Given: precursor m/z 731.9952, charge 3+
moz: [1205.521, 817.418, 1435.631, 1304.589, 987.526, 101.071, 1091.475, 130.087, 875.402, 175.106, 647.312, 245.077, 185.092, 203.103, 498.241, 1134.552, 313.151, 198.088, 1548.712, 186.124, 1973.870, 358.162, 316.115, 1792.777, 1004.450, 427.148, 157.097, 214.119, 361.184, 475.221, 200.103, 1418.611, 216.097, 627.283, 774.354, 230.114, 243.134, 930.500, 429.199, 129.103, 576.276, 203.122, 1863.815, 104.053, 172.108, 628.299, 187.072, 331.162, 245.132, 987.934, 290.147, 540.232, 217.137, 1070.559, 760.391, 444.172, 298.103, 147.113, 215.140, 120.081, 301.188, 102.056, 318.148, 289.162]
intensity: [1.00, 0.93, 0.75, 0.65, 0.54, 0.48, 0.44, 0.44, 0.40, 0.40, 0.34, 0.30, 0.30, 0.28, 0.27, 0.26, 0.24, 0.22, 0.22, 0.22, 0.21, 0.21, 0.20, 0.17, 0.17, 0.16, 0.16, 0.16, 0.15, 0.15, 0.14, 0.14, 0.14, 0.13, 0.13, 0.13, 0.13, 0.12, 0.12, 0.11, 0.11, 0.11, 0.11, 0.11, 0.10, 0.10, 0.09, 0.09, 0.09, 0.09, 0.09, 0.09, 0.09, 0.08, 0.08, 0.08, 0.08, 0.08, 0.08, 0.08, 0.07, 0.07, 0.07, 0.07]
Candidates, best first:
- TTQADEIMVNSETFEHADR, 0.99
Formula: C90H140N26O36S
Bond coverage: 15 of 18
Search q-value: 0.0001
Source protein: Uncharacterized protein YvbT (yvbT, O32254)
Taxon: Bacillus subtilis
Annotation: 290.147 [y2]; 361.184 [y3]; 498.241 [y4]; 627.283 [y5]; 774.354 [y6]; 875.402 [y7]; 1004.450 [y8]; 1091.475 [y9]; 1205.521 [y10]; 1304.589 [y11]; 1435.631 [y12]; 1548.712 [y13]; 1792.777 [y15]; 1863.815 [y16]; 203.103 [b2]; 331.162 [b3]; 429.199 [y7-H2O 2+]; 1418.611 [y12-NH3]; 1973.870 [y17-H2O]; 987.934 [y17-NH3 2+]; 185.092 [b2-H2O]; 313.151 [b3-H2O]; 175.106 [a2]; 172.108 [internal-QA-CO]; 186.124 [internal-VN-CO]; 187.072 [internal-AD]; 200.103 [internal-QA]; 214.119 [internal-VN]; 215.140 [internal-EI-CO]; 217.137 [internal-IM-CO]; 230.114 [internal-TQ]; 243.134 [internal-EI]; 245.077 [internal-DE]; 245.132 [internal-IM]; 298.103 [internal-ADE-H2O]; 316.115 [internal-ADE]; 358.162 [internal-DEI]; 444.172 [internal-QADE]; 101.071 [Q immonium]; 102.056 [E immonium]; 104.053 [M immonium]; 120.081 [F immonium]

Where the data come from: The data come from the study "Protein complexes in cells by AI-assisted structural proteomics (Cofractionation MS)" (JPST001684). Sample organism: Bacillus subtilis subsp. subtilis str. 168. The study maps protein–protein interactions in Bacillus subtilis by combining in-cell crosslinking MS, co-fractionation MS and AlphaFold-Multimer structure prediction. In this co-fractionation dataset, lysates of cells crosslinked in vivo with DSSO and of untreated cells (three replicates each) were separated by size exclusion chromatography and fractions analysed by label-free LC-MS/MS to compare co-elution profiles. Sample details: strain: 168. The peptides come from proteins digested with trypsin. The instrument in this experiment was Q Exactive.